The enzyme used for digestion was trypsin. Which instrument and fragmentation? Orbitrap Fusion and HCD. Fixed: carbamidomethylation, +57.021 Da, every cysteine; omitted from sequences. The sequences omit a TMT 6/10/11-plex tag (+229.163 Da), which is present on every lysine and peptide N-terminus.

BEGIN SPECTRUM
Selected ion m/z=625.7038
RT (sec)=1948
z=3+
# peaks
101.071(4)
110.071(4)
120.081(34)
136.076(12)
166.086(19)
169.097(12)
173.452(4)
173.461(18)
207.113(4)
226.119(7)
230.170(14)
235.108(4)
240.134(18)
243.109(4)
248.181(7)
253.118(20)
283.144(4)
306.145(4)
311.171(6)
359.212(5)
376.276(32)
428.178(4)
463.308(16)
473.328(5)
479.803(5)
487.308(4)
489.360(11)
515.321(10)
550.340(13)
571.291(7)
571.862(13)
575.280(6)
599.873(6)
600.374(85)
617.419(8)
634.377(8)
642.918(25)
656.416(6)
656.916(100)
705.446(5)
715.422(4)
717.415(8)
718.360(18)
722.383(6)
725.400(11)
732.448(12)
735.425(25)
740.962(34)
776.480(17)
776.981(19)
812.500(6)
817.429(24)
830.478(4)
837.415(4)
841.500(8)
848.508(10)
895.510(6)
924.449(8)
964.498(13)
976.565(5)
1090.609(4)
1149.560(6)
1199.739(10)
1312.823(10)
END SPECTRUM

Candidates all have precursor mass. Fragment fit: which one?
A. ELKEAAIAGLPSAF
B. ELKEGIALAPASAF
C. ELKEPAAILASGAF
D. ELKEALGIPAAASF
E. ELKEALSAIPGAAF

The peptide is ELKEALGIPAAASF (D).

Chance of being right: 99%
Matched peaks: b8++ 656.916 | b7++ 600.374 | imm(F) 120.081 | b10++ 740.962 | y2 253.118 | y1 166.086 | b11++ M+1 776.981 | PAA internal 240.134 | b11++ 776.480 | intact tag 230.170 | b6++ 571.862 | b10-NH3++ 732.448 | PA internal 169.097 | b7 1199.739 | b8 1312.823 | b5++ 515.321 | PAAA internal 311.171 | b9++ 705.446 | b1 359.212 | b4++ 479.803 | KE internal 487.308 | y2-H2O 235.108 | y3-H2O 306.145